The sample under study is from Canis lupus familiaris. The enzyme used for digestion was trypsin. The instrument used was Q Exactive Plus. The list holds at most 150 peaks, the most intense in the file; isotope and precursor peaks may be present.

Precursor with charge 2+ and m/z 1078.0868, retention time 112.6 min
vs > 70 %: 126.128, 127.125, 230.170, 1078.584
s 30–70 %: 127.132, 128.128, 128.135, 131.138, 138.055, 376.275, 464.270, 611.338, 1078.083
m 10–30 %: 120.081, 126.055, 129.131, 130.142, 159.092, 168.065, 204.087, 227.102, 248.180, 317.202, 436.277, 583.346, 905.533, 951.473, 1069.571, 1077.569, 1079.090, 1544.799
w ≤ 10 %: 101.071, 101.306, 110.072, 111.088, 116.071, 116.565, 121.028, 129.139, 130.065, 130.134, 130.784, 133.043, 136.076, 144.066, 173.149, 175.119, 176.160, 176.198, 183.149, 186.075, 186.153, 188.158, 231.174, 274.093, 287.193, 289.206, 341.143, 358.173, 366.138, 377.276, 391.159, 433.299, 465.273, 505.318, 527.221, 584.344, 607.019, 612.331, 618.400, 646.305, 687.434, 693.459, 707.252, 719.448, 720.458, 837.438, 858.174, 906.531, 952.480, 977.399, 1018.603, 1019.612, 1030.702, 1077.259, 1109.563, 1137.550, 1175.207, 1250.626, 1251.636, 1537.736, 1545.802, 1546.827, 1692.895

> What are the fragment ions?
376.28: y1, 505.32: y2, 618.40: y3, 719.45: y4, 905.53: y5, 1018.60: y6, 317.20: b1, 464.27: b2, 611.34: b3, 837.44: b5, 951.47: b6, 1137.55: b7, 1250.63: b8, 289.21: a1, 436.28: a2, 583.35: a3, 1109.56: a7, 1069.57: prec-NH3 2+, 1078.08: prec 2+, 227.10: internal PE, 341.14: internal PEN, 527.22: internal PENW, 120.08: imm. F, 159.09: imm. W, 230.17: whole tag, 126.13: reporter ion, 127.13: reporter ion, 127.13: reporter ion, 128.13: reporter ion, 128.14: reporter ion, 129.13: reporter ion, 129.14: reporter ion, 130.13: reporter ion, 130.14: reporter ion, 131.14: reporter ion, 231.17: whole tag 13C, 377.28: y1 13C, 465.27: b2 13C, 584.34: a3 13C, 906.53: y5 13C, 952.48: b6 13C, 1019.61: y6 13C, 1078.58: prec 2+ 13C, 1079.09: prec 2+ 13C2, 1251.64: b8 13C

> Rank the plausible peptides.
- [+229.1629]-SFFPENWLWTLEK[+229.1629]: 99%

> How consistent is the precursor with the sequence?
The calculated m/z comes out at 1078.0851, for an error of +1.6 ppm.

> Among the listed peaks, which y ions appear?
y1, y2, y3, y4, y5 and y6.

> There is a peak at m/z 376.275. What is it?
Peak m/z 376.275 -> y1: the last residue (K), charge 1+.

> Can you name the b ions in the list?
b1, b2, b3, b5, b6, b7 and b8.